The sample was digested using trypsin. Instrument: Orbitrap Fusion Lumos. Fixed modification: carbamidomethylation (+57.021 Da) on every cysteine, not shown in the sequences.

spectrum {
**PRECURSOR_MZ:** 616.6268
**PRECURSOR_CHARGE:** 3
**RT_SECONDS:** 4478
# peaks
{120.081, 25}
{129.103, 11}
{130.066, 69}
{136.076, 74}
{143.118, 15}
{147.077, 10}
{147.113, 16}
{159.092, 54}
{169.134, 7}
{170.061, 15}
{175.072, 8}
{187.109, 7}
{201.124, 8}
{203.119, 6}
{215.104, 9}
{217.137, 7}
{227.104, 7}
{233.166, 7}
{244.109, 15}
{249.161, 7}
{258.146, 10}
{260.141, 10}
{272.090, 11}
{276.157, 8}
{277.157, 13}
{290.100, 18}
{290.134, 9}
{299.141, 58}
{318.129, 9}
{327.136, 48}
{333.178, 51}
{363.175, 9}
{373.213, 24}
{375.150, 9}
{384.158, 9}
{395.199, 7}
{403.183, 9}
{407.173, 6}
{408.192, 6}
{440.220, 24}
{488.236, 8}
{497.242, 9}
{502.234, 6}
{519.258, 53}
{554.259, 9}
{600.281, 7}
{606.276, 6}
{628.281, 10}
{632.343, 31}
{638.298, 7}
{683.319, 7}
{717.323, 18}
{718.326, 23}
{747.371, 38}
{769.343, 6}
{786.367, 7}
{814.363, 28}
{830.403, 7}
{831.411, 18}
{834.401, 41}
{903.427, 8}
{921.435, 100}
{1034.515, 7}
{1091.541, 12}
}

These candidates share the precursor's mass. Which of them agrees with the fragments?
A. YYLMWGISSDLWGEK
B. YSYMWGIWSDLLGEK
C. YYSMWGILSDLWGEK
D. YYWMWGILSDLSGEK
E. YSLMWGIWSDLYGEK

Option A, YYLMWGISSDLWGEK. Looking at matched b and y ions, we get 13 for A, 3 for B, 8 for C, 4 for D and 3 for E.

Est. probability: 0.99
Annotation:
y1	147.113
y2	276.157
y3	333.178
y4	519.258
y5	632.343
y6	747.371
y7	834.401
y8	921.435
y9	1034.515
y10	1091.541
b2	327.136
b3	440.220
b6	814.363
y1-H2O	129.103
y2-H2O	258.146
y4-NH3	502.234
y8-H2O	903.427
a2	299.141
a6	786.367
SS-CO internal	147.077
SS internal	175.072
IS internal	201.124
WG internal	244.109
YL-CO internal	249.161
SSD-H2O internal	272.090
YL internal	277.157
SSD internal	290.100
MW-CO internal	290.134
MW internal	318.129
MWG internal	375.150
ISSD internal	403.183
LMWG internal	488.236
imm. Y	136.076
imm. W	159.092